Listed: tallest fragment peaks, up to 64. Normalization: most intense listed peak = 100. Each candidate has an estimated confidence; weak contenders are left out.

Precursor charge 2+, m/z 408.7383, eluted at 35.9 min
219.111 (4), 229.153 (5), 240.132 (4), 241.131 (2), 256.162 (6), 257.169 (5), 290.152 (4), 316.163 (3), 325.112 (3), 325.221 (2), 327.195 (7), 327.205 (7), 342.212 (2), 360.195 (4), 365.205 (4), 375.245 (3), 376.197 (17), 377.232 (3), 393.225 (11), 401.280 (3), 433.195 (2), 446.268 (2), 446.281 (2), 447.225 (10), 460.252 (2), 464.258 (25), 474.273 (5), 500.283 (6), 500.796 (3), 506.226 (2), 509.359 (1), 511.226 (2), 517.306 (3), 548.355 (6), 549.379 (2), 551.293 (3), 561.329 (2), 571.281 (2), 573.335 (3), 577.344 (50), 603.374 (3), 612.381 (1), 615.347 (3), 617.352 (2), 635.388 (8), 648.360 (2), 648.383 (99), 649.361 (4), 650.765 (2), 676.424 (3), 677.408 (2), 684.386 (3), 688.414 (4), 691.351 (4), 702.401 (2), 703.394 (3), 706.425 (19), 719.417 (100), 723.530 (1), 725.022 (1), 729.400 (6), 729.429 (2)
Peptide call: PAALAFAR
ID confidence: 0.98
PTMs: none
Calculated mass: 815.4654 Da
Error: -4.1 ppm
Explained intensity: 61%
Protein: 2-oxoacid ferredoxin oxidoreductase Vor (vor, A0A0H3CCR2)
Taxon: Caulobacter vibrioides
Order not fixed by the main ion series: F6-R8
Assignments:
| m/z | ion |
|---|---|
| 219.111 | int. AF |
| 240.132 | b3 |
| 376.197 | y3-NH3 |
| 393.225 | y3 |
| 464.258 | y4 |
| 577.344 | y5 |
| 648.383 | y6 |
| 702.401 | y7-NH3 |
| 719.417 | y7 |

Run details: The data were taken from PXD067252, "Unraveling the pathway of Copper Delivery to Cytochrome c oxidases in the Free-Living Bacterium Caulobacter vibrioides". Sample organism: Caulobacter vibrioides NA1000. The peptides result from digestion with trypsin. Data acquired on timsTOF Pro.